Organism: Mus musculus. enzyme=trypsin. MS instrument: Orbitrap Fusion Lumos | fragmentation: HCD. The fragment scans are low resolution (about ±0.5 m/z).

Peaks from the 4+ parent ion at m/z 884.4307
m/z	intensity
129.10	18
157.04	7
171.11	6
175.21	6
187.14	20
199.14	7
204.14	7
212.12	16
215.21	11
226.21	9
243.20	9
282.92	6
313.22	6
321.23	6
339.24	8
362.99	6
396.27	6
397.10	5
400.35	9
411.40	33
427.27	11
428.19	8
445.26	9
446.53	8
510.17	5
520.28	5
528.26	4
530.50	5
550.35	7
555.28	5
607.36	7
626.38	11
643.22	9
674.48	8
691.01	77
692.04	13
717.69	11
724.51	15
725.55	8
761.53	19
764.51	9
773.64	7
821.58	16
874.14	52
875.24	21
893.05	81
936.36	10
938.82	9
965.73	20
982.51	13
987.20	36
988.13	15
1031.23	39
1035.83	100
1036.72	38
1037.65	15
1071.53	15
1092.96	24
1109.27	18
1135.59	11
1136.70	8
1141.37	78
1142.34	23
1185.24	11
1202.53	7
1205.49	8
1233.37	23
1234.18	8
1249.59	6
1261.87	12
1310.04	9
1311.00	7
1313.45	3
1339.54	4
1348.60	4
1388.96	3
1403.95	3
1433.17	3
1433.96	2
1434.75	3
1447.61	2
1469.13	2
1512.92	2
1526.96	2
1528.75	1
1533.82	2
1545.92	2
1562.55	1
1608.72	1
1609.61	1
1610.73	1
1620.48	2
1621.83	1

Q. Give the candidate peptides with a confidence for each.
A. QNSDPTSEGPGPSPNPPSWVRPDNEAPPKVPQR
Certainty: secure, 98%

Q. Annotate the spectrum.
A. 157.04 is y(1)-H2O, 175.21 is y(1), 215.21 is a(2), 226.21 is b(2)-NH3, 243.20 is b(2), 362.99 is y(6)²⁺, 400.35 is y(3), 411.40 is y(7)²⁺, 427.27 is b(4)-H2O, 445.26 is b(4), 643.22 is b(6), 674.48 is y(12)²⁺, 691.01 is y(18)³⁺, 724.51 is y(6), 725.55 is y(6) M+1, 821.58 is y(7), 874.14 is b(18)²⁺ or y(24)³⁺, 893.05 is y(25)³⁺, 938.82 is y(16)²⁺, 987.20 is y(17)²⁺, 1031.23 is y(29)³⁺, 1035.83 is y(18)²⁺, 1092.96 is y(19)²⁺, 1135.59 is y(10), 1136.70 is y(10) M+1, 1141.37 is y(20)²⁺, 1233.37 is y(22)²⁺, 1261.87 is y(23)²⁺, 1310.04 is y(24)²⁺, 1348.60 is b(26)-H2O²⁺, 1447.61 is b(15)-H2O, 1562.55 is b(16)

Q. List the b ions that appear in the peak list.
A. b2, b4, b6 and b16.

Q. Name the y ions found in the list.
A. y1, y3, y6, y7, y10, y12, y16, y17, y18, y19, y20, y22, y23, y24, y25 and y29.

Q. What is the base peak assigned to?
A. m/z 1035.83 is identified as y(18)²⁺, representing the last 18 residues (PPSWVRPDNEAPPKVPQR), charge 2+.